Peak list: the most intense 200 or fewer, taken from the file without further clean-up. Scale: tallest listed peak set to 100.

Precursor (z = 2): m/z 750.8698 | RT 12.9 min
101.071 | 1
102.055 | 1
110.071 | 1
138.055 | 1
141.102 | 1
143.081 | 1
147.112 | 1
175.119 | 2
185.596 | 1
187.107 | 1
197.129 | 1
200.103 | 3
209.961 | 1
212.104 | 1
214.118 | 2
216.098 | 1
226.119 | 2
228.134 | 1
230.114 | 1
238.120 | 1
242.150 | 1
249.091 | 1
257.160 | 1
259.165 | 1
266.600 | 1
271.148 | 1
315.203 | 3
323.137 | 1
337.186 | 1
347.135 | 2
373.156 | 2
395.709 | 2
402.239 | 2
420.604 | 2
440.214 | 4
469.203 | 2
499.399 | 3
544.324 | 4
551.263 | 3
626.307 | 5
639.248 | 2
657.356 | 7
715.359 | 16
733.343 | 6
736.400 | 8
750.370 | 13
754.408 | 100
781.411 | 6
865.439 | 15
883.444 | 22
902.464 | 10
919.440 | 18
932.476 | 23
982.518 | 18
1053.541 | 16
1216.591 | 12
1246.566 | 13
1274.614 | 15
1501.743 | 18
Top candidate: GAAM[Oxidation]TAVEPPTGSPAK
Certainty: 0.99
Modifications: oxidation on M4 | Calculated mass: 1499.7290 Da | Precursor mass error: -2.6 ppm | Cleavages seen: 10 of 15 | Taxon: Chlamydomonas reinhardtii | Observed mass: 1499.725 Da | Order not fixed by the main ion series: G1-A3, P10-G12, P14-A15
Assignments: 754.408 is y8, 883.444 is y9, 982.518 is y10, 1053.541 is y11, 865.439 is y9-H2O, 736.400 is y8-H2O, 657.356 is y7, 440.214 is internal PPTGS, 315.203 is y3, 200.103 is b3, 347.135 is b4, 402.239 is y4, 143.081 is internal AA, 249.091 is internal M[Oxidation]T, 147.112 is y1, 102.055 is E immonium, 101.071 is a2

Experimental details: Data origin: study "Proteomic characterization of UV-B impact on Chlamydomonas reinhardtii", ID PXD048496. Organism(s): Chlamydomonas reinhardtii. Conditions of this sample: material: cells, membrane-enriched pellet; treatment: UV-B; time: 16 h; medium: High Salt Medium. The enzyme used for digestion was trypsin. Spectrometer: Q Exactive HF.